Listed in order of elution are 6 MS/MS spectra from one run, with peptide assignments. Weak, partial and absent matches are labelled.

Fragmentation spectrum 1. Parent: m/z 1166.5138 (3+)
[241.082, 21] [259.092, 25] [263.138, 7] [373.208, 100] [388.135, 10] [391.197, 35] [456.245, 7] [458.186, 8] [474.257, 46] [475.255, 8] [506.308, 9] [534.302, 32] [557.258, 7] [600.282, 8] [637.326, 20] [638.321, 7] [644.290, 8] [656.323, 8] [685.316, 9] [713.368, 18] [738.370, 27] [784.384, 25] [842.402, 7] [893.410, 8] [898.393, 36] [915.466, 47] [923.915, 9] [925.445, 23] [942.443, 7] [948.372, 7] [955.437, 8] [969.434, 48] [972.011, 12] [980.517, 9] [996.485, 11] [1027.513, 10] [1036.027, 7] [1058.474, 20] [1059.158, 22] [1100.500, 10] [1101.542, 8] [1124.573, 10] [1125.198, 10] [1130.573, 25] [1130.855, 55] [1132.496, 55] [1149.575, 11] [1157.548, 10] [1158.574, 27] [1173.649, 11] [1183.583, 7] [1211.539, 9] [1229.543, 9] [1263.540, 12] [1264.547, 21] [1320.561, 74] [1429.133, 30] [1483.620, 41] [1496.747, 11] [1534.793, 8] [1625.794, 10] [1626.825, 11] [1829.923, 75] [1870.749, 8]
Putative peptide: VVDDLNQPVKC[Carbamidomethyl]DIEEEEYGMYAC[Carbamidomethyl]TYTPEK at M+2 (very high)
PTMs: carbamidomethylation on C11 and carbamidomethylation on C23
Molecular formula: C150H227N35O55S3
Order taken from the database: V1-N6, P8-V9, K10-I13, P27-K29
What each peak is:
[241.082, 21](internal EE-H2O) [259.092, 25](internal EE) [263.138, 7](unassigned) [373.208, 100](y3) [388.135, 10](internal EEE) [391.197, 35](unassigned) [456.245, 7](y4-H2O) [458.186, 8](internal DDLN) [474.257, 46](y4) [475.255, 8](unassigned) [506.308, 9](unassigned) [534.302, 32](unassigned) [557.258, 7](unassigned) [600.282, 8](internal PVKC[Carbamidomethyl]D) [637.326, 20](y5) [638.321, 7](b6-H2O) [644.290, 8](unassigned) [656.323, 8](b6) [685.316, 9](unassigned) [713.368, 18](internal PVKC[Carbamidomethyl]DI) [738.370, 27](y6) [784.384, 25](b7) [842.402, 7](unassigned) [893.410, 8](unassigned) [898.393, 36](y7) [915.466, 47](unassigned) [923.915, 9](unassigned) [925.445, 23](unassigned) [942.443, 7](b16^2) [948.372, 7](unassigned) [955.437, 8](unassigned) [969.434, 48](y8) [972.011, 12](unassigned) [980.517, 9](b9) [996.485, 11](unassigned) [1027.513, 10](unassigned) [1036.027, 7](unassigned) [1058.474, 20](unassigned) [1059.158, 22](unassigned) [1100.500, 10](unassigned) [1101.542, 8](unassigned) [1124.573, 10](unassigned) [1125.198, 10](unassigned) [1130.573, 25](unassigned) [1130.855, 55](unassigned) [1132.496, 55](y9) [1149.575, 11](unassigned) [1157.548, 10](unassigned) [1158.574, 27](unassigned) [1173.649, 11](unassigned) [1183.583, 7](unassigned) [1211.539, 9](unassigned) [1229.543, 9](unassigned) [1263.540, 12](y10) [1264.547, 21](y10 13C) [1320.561, 74](y11) [1429.133, 30](unassigned) [1483.620, 41](y12) [1496.747, 11](b13) [1534.793, 8](unassigned) [1625.794, 10](b14) [1626.825, 11](unassigned) [1829.923, 75](unassigned) [1870.749, 8](y15)

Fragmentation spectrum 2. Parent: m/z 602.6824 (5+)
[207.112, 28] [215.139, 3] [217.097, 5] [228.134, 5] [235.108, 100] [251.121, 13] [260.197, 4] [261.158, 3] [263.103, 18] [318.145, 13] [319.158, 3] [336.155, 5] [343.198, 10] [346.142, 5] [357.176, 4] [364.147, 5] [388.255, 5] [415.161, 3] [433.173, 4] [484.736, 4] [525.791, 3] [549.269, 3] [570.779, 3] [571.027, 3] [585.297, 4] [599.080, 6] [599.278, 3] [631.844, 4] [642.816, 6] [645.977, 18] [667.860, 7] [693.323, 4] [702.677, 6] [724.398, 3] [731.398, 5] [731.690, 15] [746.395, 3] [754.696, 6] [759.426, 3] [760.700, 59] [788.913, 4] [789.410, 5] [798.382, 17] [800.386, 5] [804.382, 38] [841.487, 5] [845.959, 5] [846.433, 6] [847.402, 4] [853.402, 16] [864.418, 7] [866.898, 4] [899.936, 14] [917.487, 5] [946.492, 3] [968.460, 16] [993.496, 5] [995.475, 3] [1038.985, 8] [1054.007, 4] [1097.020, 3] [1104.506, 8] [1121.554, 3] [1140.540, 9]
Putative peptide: DFTSFMSSGIHAEGEKYQFLREEDGK at M+1 (very high)
PTMs: none
Molecular formula: C132H194N34O45S
Order taken from the database: D1-F2, G9-I10, E13-K16, L20-E23, D24-K26
What each peak is:
[207.112, 28](unassigned) [215.139, 3](unassigned) [217.097, 5](unassigned) [228.134, 5](unassigned) [235.108, 100](a2) [251.121, 13](unassigned) [260.197, 4](unassigned) [261.158, 3](internal FL) [263.103, 18](b2) [318.145, 13](unassigned) [319.158, 3](y3) [336.155, 5](a3) [343.198, 10](unassigned) [346.142, 5](b3-H2O) [357.176, 4](unassigned) [364.147, 5](b3) [388.255, 5](unassigned) [415.161, 3](unassigned) [433.173, 4](b4-H2O) [484.736, 4](unassigned) [525.791, 3](unassigned) [549.269, 3](internal EKYQ) [570.779, 3](unassigned) [571.027, 3](unassigned) [585.297, 4](unassigned) [599.080, 6](parent-NH3^5) [599.278, 3](parent-NH3^5 13C) [631.844, 4](unassigned) [642.816, 6](y10^2) [645.977, 18](y16^3) [667.860, 7](unassigned) [693.323, 4](unassigned) [702.677, 6](y18^3) [724.398, 3](unassigned) [731.398, 5](unassigned) [731.690, 15](y19^3) [746.395, 3](unassigned) [754.696, 6](unassigned) [759.426, 3](unassigned) [760.700, 59](y20^3) [788.913, 4](unassigned) [789.410, 5](unassigned) [798.382, 17](unassigned) [800.386, 5](unassigned) [804.382, 38](y21^3) [841.487, 5](unassigned) [845.959, 5](unassigned) [846.433, 6](y7) [847.402, 4](unassigned) [853.402, 16](y22^3) [864.418, 7](y14^2) [866.898, 4](unassigned) [899.936, 14](y15^2) [917.487, 5](unassigned) [946.492, 3](unassigned) [968.460, 16](y16^2) [993.496, 5](y8) [995.475, 3](unassigned) [1038.985, 8](unassigned) [1054.007, 4](unassigned) [1097.020, 3](y19^2) [1104.506, 8](unassigned) [1121.554, 3](y9) [1140.540, 9](y20^2)

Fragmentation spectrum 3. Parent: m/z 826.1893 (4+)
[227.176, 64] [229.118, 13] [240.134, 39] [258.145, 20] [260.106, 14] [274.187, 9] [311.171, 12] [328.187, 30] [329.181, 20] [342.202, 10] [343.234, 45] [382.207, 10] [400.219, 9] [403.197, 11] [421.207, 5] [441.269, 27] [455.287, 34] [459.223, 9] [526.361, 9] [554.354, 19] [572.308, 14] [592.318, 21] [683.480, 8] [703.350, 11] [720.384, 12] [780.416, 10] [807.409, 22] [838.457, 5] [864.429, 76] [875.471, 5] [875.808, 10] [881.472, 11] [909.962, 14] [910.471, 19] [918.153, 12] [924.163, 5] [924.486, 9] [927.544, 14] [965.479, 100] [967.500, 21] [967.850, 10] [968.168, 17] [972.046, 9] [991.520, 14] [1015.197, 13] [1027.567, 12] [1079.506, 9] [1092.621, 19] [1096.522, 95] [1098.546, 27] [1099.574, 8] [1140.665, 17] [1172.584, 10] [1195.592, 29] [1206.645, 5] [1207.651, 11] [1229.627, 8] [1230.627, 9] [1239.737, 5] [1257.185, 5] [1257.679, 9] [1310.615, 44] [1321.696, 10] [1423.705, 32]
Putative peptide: ASVAAMQQTTQQIMKDQSLVNVEDKIVPVK at M+2 (moderate)
What each peak is:
[227.176, 64](unassigned) [229.118, 13](unassigned) [240.134, 39](b3-H2O) [258.145, 20](b3) [260.106, 14](unassigned) [274.187, 9](unassigned) [311.171, 12](b4-H2O) [328.187, 30](unassigned) [329.181, 20](b4) [342.202, 10](unassigned) [343.234, 45](y3) [382.207, 10](b5-H2O) [400.219, 9](b5) [403.197, 11](unassigned) [421.207, 5](unassigned) [441.269, 27](unassigned) [455.287, 34](unassigned) [459.223, 9](internal QQTT) [526.361, 9](unassigned) [554.354, 19](unassigned) [572.308, 14](unassigned) [592.318, 21](unassigned) [683.480, 8](y6) [703.350, 11](unassigned) [720.384, 12](unassigned) [780.416, 10](unassigned) [807.409, 22](unassigned) [838.457, 5](y22^3) [864.429, 76](unassigned) [875.471, 5](unassigned) [875.808, 10](unassigned) [881.472, 11](unassigned) [909.962, 14](unassigned) [910.471, 19](unassigned) [918.153, 12](unassigned) [924.163, 5](unassigned) [924.486, 9](unassigned) [927.544, 14](y8) [965.479, 100](unassigned) [967.500, 21](y25^3) [967.850, 10](unassigned) [968.168, 17](unassigned) [972.046, 9](unassigned) [991.520, 14](unassigned) [1015.197, 13](unassigned) [1027.567, 12](unassigned) [1079.506, 9](unassigned) [1092.621, 19](unassigned) [1096.522, 95](unassigned) [1098.546, 27](unassigned) [1099.574, 8](unassigned) [1140.665, 17](y10) [1172.584, 10](unassigned) [1195.592, 29](unassigned) [1206.645, 5](unassigned) [1207.651, 11](unassigned) [1229.627, 8](unassigned) [1230.627, 9](unassigned) [1239.737, 5](y11) [1257.185, 5](y22^2) [1257.679, 9](y22^2 13C) [1310.615, 44](unassigned) [1321.696, 10](unassigned) [1423.705, 32](unassigned)

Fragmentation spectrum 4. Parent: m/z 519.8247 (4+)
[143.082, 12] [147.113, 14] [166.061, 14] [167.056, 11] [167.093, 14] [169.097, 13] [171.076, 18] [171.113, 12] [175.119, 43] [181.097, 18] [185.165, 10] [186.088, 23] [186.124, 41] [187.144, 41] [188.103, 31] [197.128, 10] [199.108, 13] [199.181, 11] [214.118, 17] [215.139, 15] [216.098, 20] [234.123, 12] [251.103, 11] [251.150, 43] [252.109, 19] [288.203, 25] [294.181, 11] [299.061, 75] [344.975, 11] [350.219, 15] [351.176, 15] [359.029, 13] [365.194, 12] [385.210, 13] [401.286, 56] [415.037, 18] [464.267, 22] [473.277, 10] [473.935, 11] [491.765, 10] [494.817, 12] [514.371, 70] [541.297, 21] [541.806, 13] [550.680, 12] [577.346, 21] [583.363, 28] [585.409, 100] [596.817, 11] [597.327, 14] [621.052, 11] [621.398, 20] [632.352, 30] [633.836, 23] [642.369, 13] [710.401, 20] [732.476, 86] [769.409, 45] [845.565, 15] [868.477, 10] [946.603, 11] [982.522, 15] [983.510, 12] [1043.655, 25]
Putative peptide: NTIVGH[Carbamidomethyl]ILKPTIFALLLR (low); or NTIVGHILK[Carbamidomethyl]PTIFALLLR (very low); or [Carbamidomethyl]-NTIVGHILKPTIFALLLR (very low)
What each peak is, taking the likeliest candidate:
[143.082, 12](unassigned) [147.113, 14](unassigned) [166.061, 14](unassigned) [167.056, 11](unassigned) [167.093, 14](unassigned) [169.097, 13](unassigned) [171.076, 18](unassigned) [171.113, 12](unassigned) [175.119, 43](y1) [181.097, 18](unassigned) [185.165, 10](unassigned) [186.088, 23](unassigned) [186.124, 41](unassigned) [187.144, 41](unassigned) [188.103, 31](a2) [197.128, 10](unassigned) [199.108, 13](unassigned) [199.181, 11](unassigned) [214.118, 17](unassigned) [215.139, 15](unassigned) [216.098, 20](b2) [234.123, 12](unassigned) [251.103, 11](unassigned) [251.150, 43](unassigned) [252.109, 19](unassigned) [288.203, 25](y2) [294.181, 11](unassigned) [299.061, 75](unassigned) [344.975, 11](unassigned) [350.219, 15](unassigned) [351.176, 15](internal VGH[Carbamidomethyl]) [359.029, 13](unassigned) [365.194, 12](internal GH[Carbamidomethyl]I) [385.210, 13](unassigned) [401.286, 56](y3) [415.037, 18](unassigned) [464.267, 22](unassigned) [473.277, 10](unassigned) [473.935, 11](unassigned) [491.765, 10](unassigned) [494.817, 12](unassigned) [514.371, 70](y4) [541.297, 21](unassigned) [541.806, 13](unassigned) [550.680, 12](unassigned) [577.346, 21](unassigned) [583.363, 28](y15^3) [585.409, 100](y5) [596.817, 11](unassigned) [597.327, 14](unassigned) [621.052, 11](unassigned) [621.398, 20](unassigned) [632.352, 30](unassigned) [633.836, 23](unassigned) [642.369, 13](unassigned) [710.401, 20](unassigned) [732.476, 86](y6) [769.409, 45](unassigned) [845.565, 15](y7) [868.477, 10](unassigned) [946.603, 11](y8) [982.522, 15](unassigned) [983.510, 12](unassigned) [1043.655, 25](y9)

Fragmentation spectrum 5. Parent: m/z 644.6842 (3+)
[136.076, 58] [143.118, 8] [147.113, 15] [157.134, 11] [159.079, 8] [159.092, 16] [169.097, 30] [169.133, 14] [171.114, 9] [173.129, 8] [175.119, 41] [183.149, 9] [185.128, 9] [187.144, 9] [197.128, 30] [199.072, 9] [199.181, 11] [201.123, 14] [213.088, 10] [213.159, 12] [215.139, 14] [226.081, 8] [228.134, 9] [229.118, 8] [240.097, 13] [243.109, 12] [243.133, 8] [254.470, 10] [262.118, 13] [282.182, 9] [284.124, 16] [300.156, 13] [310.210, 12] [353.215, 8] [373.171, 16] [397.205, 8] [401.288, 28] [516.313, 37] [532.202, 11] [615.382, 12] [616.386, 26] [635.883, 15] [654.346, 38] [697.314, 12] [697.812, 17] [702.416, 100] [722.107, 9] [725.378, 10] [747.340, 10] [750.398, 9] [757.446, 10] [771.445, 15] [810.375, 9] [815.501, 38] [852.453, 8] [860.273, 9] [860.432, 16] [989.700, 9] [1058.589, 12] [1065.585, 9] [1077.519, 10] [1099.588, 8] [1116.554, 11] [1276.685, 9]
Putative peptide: SGIDPAIAFNELSVDLIR at M+2 (very high)
PTMs: none
Molecular formula: C86H140N22O28
Order taken from the database: S1-D4, P5-I7, N10-E11
What each peak is:
[136.076, 58](unassigned) [143.118, 8](unassigned) [147.113, 15](unassigned) [157.134, 11](unassigned) [159.079, 8](unassigned) [159.092, 16](unassigned) [169.097, 30](unassigned) [169.133, 14](unassigned) [171.114, 9](unassigned) [173.129, 8](unassigned) [175.119, 41](y1) [183.149, 9](unassigned) [185.128, 9](unassigned) [187.144, 9](unassigned) [197.128, 30](unassigned) [199.072, 9](unassigned) [199.181, 11](unassigned) [201.123, 14](unassigned) [213.088, 10](unassigned) [213.159, 12](unassigned) [215.139, 14](unassigned) [226.081, 8](unassigned) [228.134, 9](unassigned) [229.118, 8](unassigned) [240.097, 13](unassigned) [243.109, 12](unassigned) [243.133, 8](unassigned) [254.470, 10](unassigned) [262.118, 13](unassigned) [282.182, 9](internal PAI) [284.124, 16](internal DPA) [300.156, 13](unassigned) [310.210, 12](unassigned) [353.215, 8](unassigned) [373.171, 16](b4) [397.205, 8](unassigned) [401.288, 28](y3) [516.313, 37](y4) [532.202, 11](unassigned) [615.382, 12](y5) [616.386, 26](y5 13C) [635.883, 15](unassigned) [654.346, 38](b7) [697.314, 12](unassigned) [697.812, 17](unassigned) [702.416, 100](y6) [722.107, 9](unassigned) [725.378, 10](b8) [747.340, 10](unassigned) [750.398, 9](unassigned) [757.446, 10](unassigned) [771.445, 15](unassigned) [810.375, 9](unassigned) [815.501, 38](y7) [852.453, 8](unassigned) [860.273, 9](unassigned) [860.432, 16](unassigned) [989.700, 9](unassigned) [1058.589, 12](y9) [1065.585, 9](unassigned) [1077.519, 10](unassigned) [1099.588, 8](unassigned) [1116.554, 11](unassigned) [1276.685, 9](y11)

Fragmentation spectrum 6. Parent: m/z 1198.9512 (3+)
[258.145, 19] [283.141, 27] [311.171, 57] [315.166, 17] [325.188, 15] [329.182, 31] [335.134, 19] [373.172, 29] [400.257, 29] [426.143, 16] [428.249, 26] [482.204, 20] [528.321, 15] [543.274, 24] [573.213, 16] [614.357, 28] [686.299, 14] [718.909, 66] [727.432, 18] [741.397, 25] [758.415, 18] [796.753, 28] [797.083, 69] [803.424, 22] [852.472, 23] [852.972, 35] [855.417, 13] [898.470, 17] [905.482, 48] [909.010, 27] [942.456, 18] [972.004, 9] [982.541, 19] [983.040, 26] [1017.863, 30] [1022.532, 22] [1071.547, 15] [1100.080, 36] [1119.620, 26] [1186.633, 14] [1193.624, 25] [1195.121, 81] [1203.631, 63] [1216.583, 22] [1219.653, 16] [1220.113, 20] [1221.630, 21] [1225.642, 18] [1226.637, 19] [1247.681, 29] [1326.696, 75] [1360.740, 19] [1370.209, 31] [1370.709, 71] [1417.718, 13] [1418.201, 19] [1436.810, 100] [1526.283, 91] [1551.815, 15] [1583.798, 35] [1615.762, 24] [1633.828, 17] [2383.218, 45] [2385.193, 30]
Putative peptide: GISAVDPSQSPLGWGVTFGWDPELVRDLPALDAK at M+1 (high)
PTMs: none
Molecular formula: C164H249N41O50
Order taken from the database: G1-S3, P7-Q9, P11-L12, V16-W20, P22-D27, P29-K34
What each peak is:
[258.145, 19](b3) [283.141, 27](unassigned) [311.171, 57](b4-H2O) [315.166, 17](y3-H2O) [325.188, 15](unassigned) [329.182, 31](b4) [335.134, 19](unassigned) [373.172, 29](internal SAVD) [400.257, 29](a5) [426.143, 16](unassigned) [428.249, 26](b5) [482.204, 20](unassigned) [528.321, 15](unassigned) [543.274, 24](b6) [573.213, 16](unassigned) [614.357, 28](y6) [686.299, 14](unassigned) [718.909, 66](y13^2) [727.432, 18](y7) [741.397, 25](unassigned) [758.415, 18](unassigned) [796.753, 28](unassigned) [797.083, 69](unassigned) [803.424, 22](unassigned) [852.472, 23](unassigned) [852.972, 35](unassigned) [855.417, 13](b9) [898.470, 17](unassigned) [905.482, 48](unassigned) [909.010, 27](unassigned) [942.456, 18](b10) [972.004, 9](unassigned) [982.541, 19](unassigned) [983.040, 26](unassigned) [1017.863, 30](unassigned) [1022.532, 22](unassigned) [1071.547, 15](y19^2) [1100.080, 36](y20^2) [1119.620, 26](unassigned) [1186.633, 14](unassigned) [1193.624, 25](unassigned) [1195.121, 81](unassigned) [1203.631, 63](unassigned) [1216.583, 22](unassigned) [1219.653, 16](unassigned) [1220.113, 20](unassigned) [1221.630, 21](y22^2) [1225.642, 18](unassigned) [1226.637, 19](unassigned) [1247.681, 29](unassigned) [1326.696, 75](y24^2) [1360.740, 19](unassigned) [1370.209, 31](y25^2) [1370.709, 71](y25^2 13C) [1417.718, 13](unassigned) [1418.201, 19](unassigned) [1436.810, 100](y13) [1526.283, 91](y28^2) [1551.815, 15](y14) [1583.798, 35](y29^2) [1615.762, 24](unassigned) [1633.828, 17](unassigned) [2383.218, 45](unassigned) [2385.193, 30](y21)

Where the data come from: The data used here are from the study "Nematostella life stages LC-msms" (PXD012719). This one is from Nematostella vectensis. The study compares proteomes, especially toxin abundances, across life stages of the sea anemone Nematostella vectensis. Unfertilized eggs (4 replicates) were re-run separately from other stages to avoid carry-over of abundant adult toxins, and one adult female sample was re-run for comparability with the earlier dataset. Enzymatic digestion was performed using trypsin. Fragmentation: HCD; instrument: Q Exactive.